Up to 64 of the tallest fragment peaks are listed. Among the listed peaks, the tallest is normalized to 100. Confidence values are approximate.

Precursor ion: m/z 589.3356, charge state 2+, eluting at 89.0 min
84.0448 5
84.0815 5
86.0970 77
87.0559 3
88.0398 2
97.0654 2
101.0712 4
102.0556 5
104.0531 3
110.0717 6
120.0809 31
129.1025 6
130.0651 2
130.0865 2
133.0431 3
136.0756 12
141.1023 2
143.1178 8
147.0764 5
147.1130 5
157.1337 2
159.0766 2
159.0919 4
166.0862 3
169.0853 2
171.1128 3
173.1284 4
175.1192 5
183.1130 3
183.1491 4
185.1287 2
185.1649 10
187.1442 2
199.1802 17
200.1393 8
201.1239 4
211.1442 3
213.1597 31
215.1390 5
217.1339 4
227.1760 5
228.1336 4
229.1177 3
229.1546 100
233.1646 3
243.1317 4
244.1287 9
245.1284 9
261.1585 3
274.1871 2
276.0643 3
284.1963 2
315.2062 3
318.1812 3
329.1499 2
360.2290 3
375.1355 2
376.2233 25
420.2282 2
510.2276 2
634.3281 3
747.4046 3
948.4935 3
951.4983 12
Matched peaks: 147.1130 -> y1, 420.2282 -> y3, 634.3281 -> y5, 747.4046 -> y6, 951.4983 -> y8, 227.1760 -> b2, 284.1963 -> b3, 129.1025 -> y1-H2O, 130.0865 -> y1-NH3, 199.1802 -> a2, 318.1812 -> int(IGF), 360.2290 -> int(FLV), 375.1355 -> int(VDC[Carbamidomethyl]), 84.0815 -> immonium K-NH3, 86.0970 -> immonium L/I, 88.0398 -> immonium D, 120.0809 -> immonium F, 133.0431 -> immonium C(cam)
Putative peptide: IIGFLVDC[Carbamidomethyl]LK
Estimated probability: 99%
PTMs: carbamidomethylation on C8
Bonds covered: 6 of 9
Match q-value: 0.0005
Taxon: Giardia intestinalis
Precursor neutral mass: 1176.657 Da
Order not shown by the fragments: V6-D7, C8-L9

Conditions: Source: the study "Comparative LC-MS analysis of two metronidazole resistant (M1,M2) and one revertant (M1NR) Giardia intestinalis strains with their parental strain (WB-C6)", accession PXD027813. Taxon: Giardia lamblia ATCC 50803. Conditions of this sample: material: trophozoite cells; medium: TYI-S-33; strain: WB-C6; genotype: parental, metronidazole sensitive. Proteolytic enzyme: trypsin. The spectra come from Q Exactive Plus, and fragmentation was by HCD.